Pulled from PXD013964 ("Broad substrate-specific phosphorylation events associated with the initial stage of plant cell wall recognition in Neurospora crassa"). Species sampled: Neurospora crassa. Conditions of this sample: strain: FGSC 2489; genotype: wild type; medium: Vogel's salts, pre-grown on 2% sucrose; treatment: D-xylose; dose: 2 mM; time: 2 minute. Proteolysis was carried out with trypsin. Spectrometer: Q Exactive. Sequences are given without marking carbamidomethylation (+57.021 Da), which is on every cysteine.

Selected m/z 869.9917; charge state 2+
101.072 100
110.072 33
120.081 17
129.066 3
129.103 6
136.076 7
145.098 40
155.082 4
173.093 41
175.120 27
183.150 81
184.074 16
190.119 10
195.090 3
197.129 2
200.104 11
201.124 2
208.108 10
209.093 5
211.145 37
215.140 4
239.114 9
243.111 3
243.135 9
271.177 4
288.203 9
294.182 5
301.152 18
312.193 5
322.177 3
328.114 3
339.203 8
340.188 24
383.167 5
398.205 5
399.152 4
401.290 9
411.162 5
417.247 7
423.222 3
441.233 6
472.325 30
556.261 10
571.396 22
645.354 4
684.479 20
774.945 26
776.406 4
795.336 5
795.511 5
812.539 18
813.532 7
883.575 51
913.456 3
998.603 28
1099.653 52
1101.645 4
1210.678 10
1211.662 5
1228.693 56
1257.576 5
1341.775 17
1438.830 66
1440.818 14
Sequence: TAQPIETDAQLVALLR
Confidence: 99%
Mods: none | Chemical formula: C76H131N21O25 | Theoretical neutral mass: 1737.9625 Da | Matched intensity: 80% | Bonds covered: 14 of 15 | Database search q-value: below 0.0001 | Protein match: Altered inheritance of mitochondria protein 41 (AIM41, Q7S8T7) | Protein positions: 94-109 | Observed mass: 1737.969 Da | Order not fixed by the main ion series: T1-A2
Matched peaks: imm(Q) 101.072; a2 145.098; b2-H2O 155.082; b2 173.093; y1 175.120; int(PI-CO) 183.150; int(AQ) 200.104; int(PI) 211.145; int(IE-CO) 215.140; int(IE) 243.135; y2-NH3 271.177; y2 288.203; b3 301.152; int(PIE-H2O) 322.177; int(QPI) 339.203; int(PIE) 340.188; b4 398.205; y3 401.290; int(PIET) 441.233; y4 472.325; int(PIETD) 556.261; y5 571.396; y6 684.479; y14-H2O(2+) 774.945; y7-NH3 795.511; y7 812.539; y8 883.575; y9 998.603; y10 1099.653; y11-H2O 1210.678; y11-NH3 1211.662; y11 1228.693; y12 1341.775; y13 1438.830